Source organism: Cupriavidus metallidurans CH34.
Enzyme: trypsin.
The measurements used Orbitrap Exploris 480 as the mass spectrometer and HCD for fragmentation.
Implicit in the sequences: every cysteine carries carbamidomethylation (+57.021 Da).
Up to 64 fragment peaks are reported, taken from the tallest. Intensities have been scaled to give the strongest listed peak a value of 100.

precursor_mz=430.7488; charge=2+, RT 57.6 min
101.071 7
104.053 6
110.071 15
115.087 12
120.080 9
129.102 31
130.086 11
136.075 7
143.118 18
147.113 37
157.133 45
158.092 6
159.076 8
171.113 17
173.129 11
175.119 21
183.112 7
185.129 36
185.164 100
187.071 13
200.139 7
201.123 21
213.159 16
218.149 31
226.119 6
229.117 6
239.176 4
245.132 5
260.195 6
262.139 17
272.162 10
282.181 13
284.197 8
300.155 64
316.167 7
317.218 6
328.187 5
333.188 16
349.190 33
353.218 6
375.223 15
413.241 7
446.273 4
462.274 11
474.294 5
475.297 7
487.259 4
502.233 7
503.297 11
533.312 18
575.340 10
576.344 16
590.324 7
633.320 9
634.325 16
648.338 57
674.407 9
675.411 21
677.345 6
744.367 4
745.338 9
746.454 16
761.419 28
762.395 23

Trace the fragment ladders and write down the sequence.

For precursor m/z 430.7488 and charge 2+: neutral mass 859.483 Da.

Stepping through the y ions from the C-terminus, beginning from water plus a proton (19.018):
y1 147.113: +128.095 = K
y2 218.149: +71.036 = A
y3 349.190: +131.041 = M
y4 462.274: +113.084 = L/I
y5 533.312: +71.038 = A
y6 648.338: +115.026 = D
y7 761.419: +113.081 = L/I
From the final y ion to the whole peptide (MH+): 99.07 = V

b ladder as read from the N-terminus, with a proton (1.007) as the base:
b2 213.159: +212.152 = a mass that would fit L/I + V
b3 328.187: +115.028 = D

Answer: the peptide is VLDALMAK, with calculated mass 859.484 Da. Caveat: nothing in these steps tells L from I.

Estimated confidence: 0.99
Peaks accounted for: Imm-M 104.05, y1-H2O 129.10, y1-NH3 130.09, y1 147.11, a2 185.16, y2-H2O 200.14, y2-NH3 201.12, b2 213.16, y2 218.15, int LDA 300.16, int ALM 316.17, b3 328.19, y3 349.19, int LDAL 413.24, y4 462.27, y5 533.31, y6 648.34, y7 761.42
Another precursor seems to contribute: LAVTVLDK/2 at m/z 429.77, with b2 185.13, y2 262.14, b3 284.20, y3 375.22, y4 474.29, y5 575.34, y6 674.41